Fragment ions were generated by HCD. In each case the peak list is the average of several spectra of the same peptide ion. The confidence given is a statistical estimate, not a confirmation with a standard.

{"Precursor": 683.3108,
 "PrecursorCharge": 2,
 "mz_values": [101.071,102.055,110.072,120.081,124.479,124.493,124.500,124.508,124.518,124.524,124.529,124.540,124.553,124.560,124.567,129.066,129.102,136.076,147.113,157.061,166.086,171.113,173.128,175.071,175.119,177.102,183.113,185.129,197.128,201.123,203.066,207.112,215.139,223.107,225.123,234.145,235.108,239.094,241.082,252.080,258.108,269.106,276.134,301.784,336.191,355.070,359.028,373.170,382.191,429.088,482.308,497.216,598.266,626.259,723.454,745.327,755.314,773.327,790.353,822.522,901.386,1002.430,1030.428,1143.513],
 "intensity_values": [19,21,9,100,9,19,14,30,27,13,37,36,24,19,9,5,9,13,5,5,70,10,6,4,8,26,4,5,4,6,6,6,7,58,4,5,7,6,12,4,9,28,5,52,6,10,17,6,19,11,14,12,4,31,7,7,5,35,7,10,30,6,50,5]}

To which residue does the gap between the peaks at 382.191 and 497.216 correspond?
The observed gap, 115.025, agrees with the residue mass of aspartate (D), 115.027.

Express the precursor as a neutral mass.
1364.607 Da, i.e. (m/z − 1.00728) × 2.

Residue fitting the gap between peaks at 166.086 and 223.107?
That is a gap of 57.021, so it matches glycine (G) (residue mass 57.021).

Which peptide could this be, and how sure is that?
MHIDEFQELGF, probability 99%

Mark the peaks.
101.07,immonium Q
102.06,immonium E
110.07,immonium H
120.08,immonium F
166.09,y1
171.11,LG internal
223.11,y2
258.11,QE internal
269.11,b2
276.13,FQ internal
336.19,y3
382.19,b3
497.22,b4
598.27,a5
626.26,b5
745.33,a6
755.31,b6-H2O
773.33,b6
901.39,b7
1002.43,a8
1030.43,b8
1143.51,b9